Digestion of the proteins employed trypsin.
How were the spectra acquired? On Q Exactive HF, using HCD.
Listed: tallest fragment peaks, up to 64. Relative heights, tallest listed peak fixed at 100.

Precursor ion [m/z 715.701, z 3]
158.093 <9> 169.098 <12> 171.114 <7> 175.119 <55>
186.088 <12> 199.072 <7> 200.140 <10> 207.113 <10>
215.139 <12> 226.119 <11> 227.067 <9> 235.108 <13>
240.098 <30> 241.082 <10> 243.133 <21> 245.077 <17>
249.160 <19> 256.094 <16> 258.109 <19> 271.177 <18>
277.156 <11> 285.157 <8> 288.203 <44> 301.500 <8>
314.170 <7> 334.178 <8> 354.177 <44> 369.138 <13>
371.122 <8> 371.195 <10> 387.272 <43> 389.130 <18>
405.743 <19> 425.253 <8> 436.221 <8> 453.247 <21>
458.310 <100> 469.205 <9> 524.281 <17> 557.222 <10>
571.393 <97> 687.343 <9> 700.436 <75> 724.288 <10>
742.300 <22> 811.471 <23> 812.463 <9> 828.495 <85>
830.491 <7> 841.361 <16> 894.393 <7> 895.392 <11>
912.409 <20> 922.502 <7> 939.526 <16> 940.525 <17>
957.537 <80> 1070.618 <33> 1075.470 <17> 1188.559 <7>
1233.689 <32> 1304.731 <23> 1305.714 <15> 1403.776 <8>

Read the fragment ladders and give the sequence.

Precursor m/z 715.701 at 3+ works out to 2144.081 Da neutral mass.

y series | from C-terminus | start H2O + H+ (19.018):
y1 175.119: +156.101 = R
y2 288.203: +113.084 = L/I
y3 387.272: +99.069 = V
y4 458.310: +71.038 = A
y5 571.393: +113.083 = L/I
y6 700.436: +129.043 = E
y7 828.495: +128.059 = Q
y8 957.537: +129.042 = E
y9 1070.618: +113.081 = L/I
y10 1233.689: +163.071 = Y
y11 1304.731: +71.042 = A
Difference between MH+ and the last y ion: 840.36 = an unassigned stretch

The b series goes from the N-terminus, and its starting value is a proton (1.007):
b ion 389.130: +388.123 = an unassigned stretch
b ion 557.222: +168.092 = a gap that could be A + P
b ion 742.300: +185.078 = a gap that could be A + N, or G + Q
b ion 912.409: +170.109 = a gap that could be A + V, or G + L/I
b ion 1075.470: +163.061 = Y
b ion 1188.559: +113.089 = L/I

The complement of y 1304.731 lies 99.06 from b 742.300: V

These steps get as far as {388.123}{168.092}{185.078}VAYLEQELAVLR, leaving the gaps open. Each L may be isoleucine.

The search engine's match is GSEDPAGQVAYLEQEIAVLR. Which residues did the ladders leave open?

GSED weighs 388.123, for the gap of 388.123.
PA weighs 168.090, for the gap of 168.092.
GQ weighs 185.080, for the gap of 185.078.
Total: 2144.075 Da calculated, 2144.081 Da from the precursor.

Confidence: 0.99
Interpreted peaks:
ion	m/z
y1	175.12
y2	288.20
y3	387.27
y4	458.31
y5	571.39
y6	700.44
y7	828.50
y8	957.54
y9	1070.62
y10	1233.69
y11	1304.73
b4	389.13
b6	557.22
b8	742.30
b10	912.41
b11	1075.47
b12	1188.56
y1-NH3	158.09
y2-NH3	271.18
y7-NH3	811.47
y7-H2O(2+)	405.74
y8-H2O	939.53
b3-H2O	256.09
b4-H2O	371.12
b8-H2O	724.29
b10-H2O	894.39
internal PA	169.10
internal VA	171.11
internal GQ	186.09
internal AY-CO	207.11
internal LE-CO	215.14
internal PAG	226.12
internal ED-H2O	227.07
internal AY	235.11
internal EQ-H2O	240.10
internal LE	243.13
internal ED	245.08
internal YL-CO	249.16
internal EQ	258.11
internal YL	277.16
internal GQV	285.16
internal EIA	314.17
internal VAY	334.18
internal PAGQ	354.18
internal LEQ	371.20
internal PAGQV	453.25
internal PAGQVA	524.28
y8-H2O+i	940.53